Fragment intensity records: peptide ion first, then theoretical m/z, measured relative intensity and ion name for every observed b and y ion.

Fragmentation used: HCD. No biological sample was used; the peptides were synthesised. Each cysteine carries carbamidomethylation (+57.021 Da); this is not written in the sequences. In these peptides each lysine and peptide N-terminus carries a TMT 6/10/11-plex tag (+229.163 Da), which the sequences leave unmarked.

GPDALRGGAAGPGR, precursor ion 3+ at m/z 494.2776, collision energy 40
165.1002: 2 = y3(2+)
175.1190: 43 = y1
229.1295: 4 = y5(2+)
232.1404: 2 = y2
287.1917: 14 = b1
329.1932: 8 = y3
384.2444: 1 = b2
386.2146: 17 = y4
399.7201: 4 = y9(2+)
420.2505: 7 = b6(2+)
448.7612: 1 = b7(2+)
456.2621: 4 = y10(2+)
457.2518: 18 = y5
477.2719: 4 = b8(2+)
491.7807: 81 = y11(2+)
499.2714: 100 = b3
512.7905: 16 = b9(2+)
528.2889: 8 = y6
548.3090: 14 = b10(2+)
549.2941: 5 = y12(2+)
570.3085: 58 = b4
576.8198: 51 = b11(2+)
585.3104: 15 = y7
597.8206: 8 = y13(2+)
642.3318: 73 = y8
653.8569: 22 = b13(2+)
683.3926: 14 = b5
1152.6323: 2 = b11

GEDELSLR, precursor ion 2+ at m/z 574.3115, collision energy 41
175.1190: 100 = y1
287.1917: 8 = b1
288.2030: 12 = y2
375.2350: 7 = y3
416.2343: 12 = b2
488.3191: 25 = y4
531.2612: 61 = b3
617.3617: 40 = y5
660.3038: 78 = b4
732.3887: 11 = y6
773.3879: 29 = b5
860.4199: 26 = b6
861.4312: 10 = y7

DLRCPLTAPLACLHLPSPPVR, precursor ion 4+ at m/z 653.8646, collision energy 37
175.1190: 13 = y1
186.1237: 1 = y3(2+)
234.6501: 1 = y4(2+)
307.6948: 3 = b3(2+)
326.6925: 2 = y6(2+)
345.1971: 6 = b1
371.2401: 2 = y3
387.7101: 2 = b4(2+)
458.2812: 1 = b2
468.2929: 12 = y4
492.7785: 2 = b6(2+)
543.3024: 7 = b7(2+)
555.3250: 6 = y5
578.8209: 32 = b8(2+)
616.6656: 3 = b14(3+)
627.3473: 12 = b9(2+)
652.3777: 100 = y6
683.8893: 35 = b10(2+)
719.4079: 48 = b11(2+)
728.9083: 1 = y13(2+)
765.4617: 18 = y7
799.4232: 43 = b12(2+)
855.9653: 13 = b13(2+)
902.5207: 11 = y8
984.5498: 2 = b6
1015.6047: 1 = y9
1085.5975: 2 = b7
1156.6346: 7 = b8
1366.7714: 1 = b10
1437.8086: 3 = b11